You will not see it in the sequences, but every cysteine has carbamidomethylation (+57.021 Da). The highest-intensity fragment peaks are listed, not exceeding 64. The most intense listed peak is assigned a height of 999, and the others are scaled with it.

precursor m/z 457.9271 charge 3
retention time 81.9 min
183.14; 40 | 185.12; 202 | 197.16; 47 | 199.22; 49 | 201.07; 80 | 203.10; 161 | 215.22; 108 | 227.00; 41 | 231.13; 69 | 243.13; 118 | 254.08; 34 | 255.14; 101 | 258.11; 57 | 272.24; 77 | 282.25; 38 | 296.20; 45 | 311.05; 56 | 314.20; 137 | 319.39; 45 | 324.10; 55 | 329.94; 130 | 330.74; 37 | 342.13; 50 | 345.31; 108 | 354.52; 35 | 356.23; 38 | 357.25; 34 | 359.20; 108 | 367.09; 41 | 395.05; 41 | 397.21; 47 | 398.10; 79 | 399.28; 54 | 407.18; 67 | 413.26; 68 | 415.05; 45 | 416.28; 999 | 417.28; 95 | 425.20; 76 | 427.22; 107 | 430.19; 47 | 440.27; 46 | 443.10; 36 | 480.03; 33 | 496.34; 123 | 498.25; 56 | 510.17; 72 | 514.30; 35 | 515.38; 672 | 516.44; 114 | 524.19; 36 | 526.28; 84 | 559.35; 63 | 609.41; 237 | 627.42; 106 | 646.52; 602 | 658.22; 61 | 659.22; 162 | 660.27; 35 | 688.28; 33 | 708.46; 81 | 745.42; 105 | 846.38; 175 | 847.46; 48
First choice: ALELVTVMVGSPR
Assignment confidence: high, 99%
Modifications: none | Formula: C60H106N16O18S | Calculated monoisotopic mass: 1370.7592 Da | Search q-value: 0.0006 | Protein match: Galactokinase (Galk1, Q9R0N0) | Organism: Mus musculus | Observed mass: 1370.759 Da | Peptide ends: one end was not made by the enzyme
Annotated peaks: 416.28 y4, 515.38 y5, 646.52 y6, 609.41 b6-18, 185.12 b2, 846.38 y8, 314.20 b3, 516.44 y5 isotope, 359.20 y3, 427.22 b4, 627.42 b6, 745.42 y7, 255.14 y2-17, 417.28 y4 isotope, 526.28 b5, 708.46 b7-18, 272.24 y2, 847.46 y8 isotope, 296.20 b3-18

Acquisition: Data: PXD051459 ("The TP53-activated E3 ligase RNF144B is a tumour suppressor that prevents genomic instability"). The sample originates from Mus musculus. The study asks which proteins the TP53 target E3 ubiquitin ligase RNF144B controls during suppression of transformation. Oncogene-expressing (E1A and HRas G12V) mouse embryonic fibroblasts carrying a control shRNA against Renilla luciferase or an shRNA against Rnf144b were compared by label-free steady-state proteomics in three biological replicates each. Conditions of this sample: material: oncogene-expressing (E1A, HRas G12V) mouse embryonic fibroblasts; genotype: control shRNA (Renilla); medium: DMEM with 10% FBS. Peptides were produced with trypsin as the protease. Instrument and fragmentation method: Orbitrap Eclipse, HCD. Fragment masses are of low resolution, good to about 0.5 m/z.